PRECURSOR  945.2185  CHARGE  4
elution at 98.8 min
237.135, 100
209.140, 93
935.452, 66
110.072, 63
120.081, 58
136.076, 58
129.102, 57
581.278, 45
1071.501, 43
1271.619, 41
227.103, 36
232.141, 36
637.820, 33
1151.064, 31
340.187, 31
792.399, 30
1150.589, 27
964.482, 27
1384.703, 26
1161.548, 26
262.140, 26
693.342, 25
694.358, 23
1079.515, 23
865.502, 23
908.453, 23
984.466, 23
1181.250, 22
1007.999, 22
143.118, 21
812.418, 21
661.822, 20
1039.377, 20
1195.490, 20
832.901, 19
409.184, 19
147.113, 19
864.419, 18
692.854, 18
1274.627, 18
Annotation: 110.072 -> immonium H; 209.140 -> a2; 232.141 -> y2; 237.135 -> b2; 409.184 -> b4; 661.822 -> b13++; 692.854 -> y12++; 792.399 -> b8; 812.418 -> y6; 832.901 -> b17++; 964.482 -> b10; 984.466 -> y8; 1007.999 -> y18++; 1071.501 -> y9; 1079.515 -> b11; 1181.250 -> y34+++; 1271.619 -> y11; 1384.703 -> y12
Ranking:
* HVGDLGNVTADKDGVADVSIEDSVISLSGDH[Carbamidomethyl]C[Carbamidomethyl]IIGR | doubtful, 35%
* none of these | leaning, 65%
Neutral mass: 3776.845 Da

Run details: Sample: Homo sapiens. The sample: strain: LN308 glioblastoma cell line; material: conditioned medium (secretome); medium: serum-free DMEM; extract: ethanol-precipitated proteins, tryptic digest. The protein sample was treated with trypsin for digestion. Instrument and fragmentation method: Q Exactive, HCD.